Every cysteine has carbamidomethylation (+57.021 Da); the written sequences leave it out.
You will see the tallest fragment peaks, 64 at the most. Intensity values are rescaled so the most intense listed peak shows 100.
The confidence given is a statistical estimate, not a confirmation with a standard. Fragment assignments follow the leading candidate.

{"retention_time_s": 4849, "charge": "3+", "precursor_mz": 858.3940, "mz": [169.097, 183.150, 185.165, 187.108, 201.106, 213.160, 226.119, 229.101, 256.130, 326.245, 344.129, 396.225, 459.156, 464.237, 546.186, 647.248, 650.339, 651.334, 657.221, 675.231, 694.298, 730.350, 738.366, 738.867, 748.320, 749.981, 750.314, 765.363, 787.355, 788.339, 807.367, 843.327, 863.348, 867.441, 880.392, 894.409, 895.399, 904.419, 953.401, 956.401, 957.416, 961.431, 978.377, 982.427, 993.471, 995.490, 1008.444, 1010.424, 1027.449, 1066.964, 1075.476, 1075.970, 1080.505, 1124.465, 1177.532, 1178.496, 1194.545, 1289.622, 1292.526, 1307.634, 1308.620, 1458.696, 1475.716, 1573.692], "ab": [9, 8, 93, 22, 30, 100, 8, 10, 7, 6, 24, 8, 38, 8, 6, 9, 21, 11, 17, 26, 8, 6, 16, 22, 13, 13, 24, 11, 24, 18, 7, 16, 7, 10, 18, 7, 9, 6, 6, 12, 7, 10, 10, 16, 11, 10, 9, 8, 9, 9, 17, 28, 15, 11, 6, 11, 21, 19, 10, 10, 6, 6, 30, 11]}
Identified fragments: 187.108 [y2]; 748.320 [y6]; 863.348 [y7]; 978.377 [y8]; 1178.496 [y10]; 1292.526 [y11]; 1573.692 [y14]; 787.355 [y14++]; 895.399 [y16++]; 1010.424 [y18++]; 1124.465 [y20++]; 749.981 [y20+++]; 213.160 [b2]; 326.245 [b3]; 169.097 [y2-H2O]; 256.130 [y3-H3PO4]; 650.339 [y6-H3PO4]; 765.363 [y7-H3PO4]; 880.392 [y8-H3PO4]; 993.471 [y9-H3PO4]; 1080.505 [y10-H3PO4]; 1194.545 [y11-H3PO4]; 1307.634 [y12-H3PO4]; 694.298 [y12-H2O++]; 1475.716 [y14-H3PO4]; 738.366 [y14-H3PO4++]; 961.431 [y18-H3PO4++]; 1075.476 [y20-H3PO4++]; 185.165 [a2]; 201.106 [PM-CO internal]; 229.101 [PM internal]; 344.129 [PMD internal]; 396.225 [PALN internal]; 459.156 [PMDD internal]; 546.186 [PMDDS internal]; 675.231 [PMDDSE internal]; 738.867 [y14-H3PO4++ iso1]; 750.314 [y20+++ iso1]; 1075.970 [y20-H3PO4++ iso1]
Best candidate: LVLPMDDSEPALNSLDDTRHS(ph)PA
Posterior probability: 95%
Runners-up: LVLPMDDSEPALNSLDDT(ph)RHSPA (confidence 5%)
The peaks do not settle the modification site.
Modified residues: phosphorylation on S21
Backbone bonds with an ion: 11 of 22
Neutral mass: 2572.160 Da
Order not fixed by the main ion series: L1-V2, P4-M5, S8-E9, P10-L12, S14-L15, T18-S21, P22-A23

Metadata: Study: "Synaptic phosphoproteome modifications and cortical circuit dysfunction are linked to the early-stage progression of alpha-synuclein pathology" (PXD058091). Sample species: Mus musculus. Sample conditions: strain: C57; material: sensorimotor cortex homogenate; treatment: monomeric alpha-synuclein (control); time: 3 months post-injection; extract: phosphopeptide enrichment (PolyMAC). enzyme=trypsin. Spectra were recorded on Orbitrap Fusion Lumos using HCD fragmentation.